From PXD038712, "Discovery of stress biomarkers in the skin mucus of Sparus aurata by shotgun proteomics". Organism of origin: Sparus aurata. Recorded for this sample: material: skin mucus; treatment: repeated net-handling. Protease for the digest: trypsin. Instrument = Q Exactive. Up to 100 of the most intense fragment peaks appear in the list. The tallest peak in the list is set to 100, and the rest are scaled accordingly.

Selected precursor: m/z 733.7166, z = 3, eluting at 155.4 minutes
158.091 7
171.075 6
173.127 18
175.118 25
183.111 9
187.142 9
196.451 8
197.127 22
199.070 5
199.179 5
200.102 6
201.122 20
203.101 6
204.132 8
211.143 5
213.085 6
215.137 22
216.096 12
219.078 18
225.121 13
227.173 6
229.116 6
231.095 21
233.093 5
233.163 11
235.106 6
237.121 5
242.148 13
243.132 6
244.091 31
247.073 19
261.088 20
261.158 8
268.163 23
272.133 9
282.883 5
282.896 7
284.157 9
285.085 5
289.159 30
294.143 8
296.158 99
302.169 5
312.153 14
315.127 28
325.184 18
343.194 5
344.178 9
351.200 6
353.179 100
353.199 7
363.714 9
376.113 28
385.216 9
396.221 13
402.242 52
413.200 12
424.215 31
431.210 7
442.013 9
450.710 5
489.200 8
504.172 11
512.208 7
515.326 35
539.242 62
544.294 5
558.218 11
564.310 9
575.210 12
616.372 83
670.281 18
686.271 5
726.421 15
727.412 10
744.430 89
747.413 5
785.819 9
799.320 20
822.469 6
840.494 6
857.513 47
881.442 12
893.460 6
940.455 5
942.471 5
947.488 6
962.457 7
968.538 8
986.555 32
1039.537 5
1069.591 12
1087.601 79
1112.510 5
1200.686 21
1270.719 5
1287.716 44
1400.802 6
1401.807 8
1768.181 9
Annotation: 175.12: y1 +R; 289.16: y2 +N; 402.24: y3 +L; 515.33: y4 +I; 616.37: y5 +T; 744.43: y6 +Q; 857.51: y7 +L; 986.56: y8 +E; 1087.60: y9 +T; 1200.69: y10 +I; 1287.72: y11 +S; 1400.80: y12 +I; 225.12: b2 +[Gln->pyro-Glu]-QL; 296.16: b3 +A; 353.18: b4 +G; 424.22: b5 +A; 539.24: b6 +D; 670.28: b7 +M; 799.32: b8 +E; 1112.51: b11 +ISI; 158.09: y1-NH3; 272.13: y2-NH3; 385.22: y3-NH3; 726.42: y6-H2O; 363.71: y6-H2O^2+; 840.49: y7-NH3; 968.54: y8-H2O; 1069.59: y9-H2O; 197.13: a2; 268.16: a3; 325.18: a4; 396.22: a5; 173.13: IS-CO internal; 183.11: IS-H2O internal; 187.14: IT-CO internal; 199.18: IL-CO internal; 200.10: AGA internal; 201.12: IS internal; 203.10: TE-CO internal; 213.09: TE-H2O internal; 215.14: IT internal; 219.08: DM-CO internal; 227.17: IL internal; 231.10: TE internal; 233.09: ME-CO internal; 242.15: LQ internal; 243.13: EI internal; 244.09: GAD internal; 247.07: DM internal; 261.09: ME internal; 284.16: SIT-H2O internal; 302.17: SIT internal; 315.13: AGAD internal; 343.19: LQT internal; 344.18: ITE internal; 376.11: DME internal; 431.21: SITE internal; 489.20: DMEI internal; 1401.81: y12 isotope
Rank 1: [Gln->pyro-Glu]-QLAGADMEISITELQTILNR (firm)
Monoisotopic mass: 2198.1253 Da | Intensity explained: 82% | Backbone bonds with an ion: 18 of 19 | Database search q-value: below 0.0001 | Observed mass: 2198.128 Da | Order not fixed by the main ion series: Q1-L2